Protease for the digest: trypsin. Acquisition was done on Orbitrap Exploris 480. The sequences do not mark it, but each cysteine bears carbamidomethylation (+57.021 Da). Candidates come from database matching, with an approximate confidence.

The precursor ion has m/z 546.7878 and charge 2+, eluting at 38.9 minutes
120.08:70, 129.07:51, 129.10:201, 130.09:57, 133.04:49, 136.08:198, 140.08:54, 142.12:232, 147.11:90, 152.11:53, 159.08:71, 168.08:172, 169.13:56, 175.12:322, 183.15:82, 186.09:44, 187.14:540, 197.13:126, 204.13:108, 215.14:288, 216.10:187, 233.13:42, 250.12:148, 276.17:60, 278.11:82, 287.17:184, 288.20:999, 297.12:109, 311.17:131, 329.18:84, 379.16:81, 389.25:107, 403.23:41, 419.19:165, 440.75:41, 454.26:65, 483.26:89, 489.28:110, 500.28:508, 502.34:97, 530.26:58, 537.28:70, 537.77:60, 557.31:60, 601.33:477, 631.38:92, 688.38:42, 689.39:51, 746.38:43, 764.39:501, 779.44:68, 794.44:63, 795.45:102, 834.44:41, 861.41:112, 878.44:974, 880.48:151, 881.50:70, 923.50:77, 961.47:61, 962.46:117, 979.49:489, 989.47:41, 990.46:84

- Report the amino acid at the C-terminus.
  Arginine [R].

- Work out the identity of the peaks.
  136.08: imm(Y)
175.12: y1
187.14: a2
197.13: b2-H2O
215.14: b2
216.10: int(TN)
250.12: int(NY-CO)
278.11: int(NY)
288.20: y2
311.17: b3-H2O
329.18: b3
379.16: int(TNY)
403.23: y3
483.26: y4-NH3
500.28: y4
601.33: y5
746.38: y6-H2O
764.39: y6
861.41: y7-NH3
878.44: y7
961.47: y8-H2O
962.46: y8-NH3
979.49: y8

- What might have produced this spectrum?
  ITNYTPDLR [99%]

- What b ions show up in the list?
  b2 and b3.

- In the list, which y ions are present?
  y1, y2, y3, y4, y5, y6, y7 and y8.